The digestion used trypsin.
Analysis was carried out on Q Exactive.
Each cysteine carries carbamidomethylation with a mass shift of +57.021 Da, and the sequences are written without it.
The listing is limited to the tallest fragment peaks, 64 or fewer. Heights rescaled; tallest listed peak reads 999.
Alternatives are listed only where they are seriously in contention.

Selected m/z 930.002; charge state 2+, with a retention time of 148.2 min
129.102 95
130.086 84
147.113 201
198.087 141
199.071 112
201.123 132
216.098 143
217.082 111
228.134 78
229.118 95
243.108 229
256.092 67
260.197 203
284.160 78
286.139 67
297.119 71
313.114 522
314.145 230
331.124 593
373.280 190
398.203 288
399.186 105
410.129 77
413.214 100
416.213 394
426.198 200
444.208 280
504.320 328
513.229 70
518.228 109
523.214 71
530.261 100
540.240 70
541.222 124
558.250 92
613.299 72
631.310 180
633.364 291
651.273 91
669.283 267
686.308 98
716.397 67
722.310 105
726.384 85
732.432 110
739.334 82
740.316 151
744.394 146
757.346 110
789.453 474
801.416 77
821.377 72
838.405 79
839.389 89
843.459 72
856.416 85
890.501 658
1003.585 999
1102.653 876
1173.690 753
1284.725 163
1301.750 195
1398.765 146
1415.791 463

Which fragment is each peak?
- 147.113: y1+ +K
- 260.197: y2+ +L
- 373.280: y3+ +L
- 504.320: y4+ +M
- 633.364: y5+ +E
- 732.432: y6+ +V
- 789.453: y7+ +G
- 890.501: y8+ +T
- 1003.585: y9+ +L
- 1102.653: y10+ +V
- 1173.690: y11+ +A
- 1301.750: y12+ +Q
- 1415.791: y13+ +N
- 216.098: b3+ +GGT
- 331.124: b4+ +D
- 444.208: b5+ +I
- 558.250: b6+ +N
- 686.308: b7+ +Q
- 757.346: b8+ +A
- 856.416: b9+ +V
- 129.102: y1-H2O+
- 130.086: y1-NH3+
- 1284.725: y12-NH3+
- 1398.765: y13-NH3+
- 198.087: b3-H2O+
- 313.114: b4-H2O+
- 426.198: b5-H2O+
- 540.240: b6-H2O+
- 541.222: b6-NH3+
- 669.283: b7-NH3+
- 739.334: b8-H2O+
- 740.316: b8-NH3+
- 838.405: b9-H2O+
- 839.389: b9-NH3+
- 416.213: a5+
- 199.071: internal TD-H2O
- 201.123: internal DI-CO
- 217.082: internal TD
- 228.134: internal IN
- 229.118: internal DI
- 243.108: internal NQ
- 286.139: internal GVE
- 314.145: internal NQA
- 413.214: internal NQAV

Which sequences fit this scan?
GGTDINQAVLTGVEMLLK (almost certain)

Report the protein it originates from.
Inter-alpha-trypsin inhibitor heavy chain H3 (ITIH3, E6ZFW4), residues 295 to 312.

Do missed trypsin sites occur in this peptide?
Missed sites: 0.

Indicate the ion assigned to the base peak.
The peak at m/z 1003.585 comes from y9+, that is, the last 9 residues (LTGVEMLLK), charge 1+.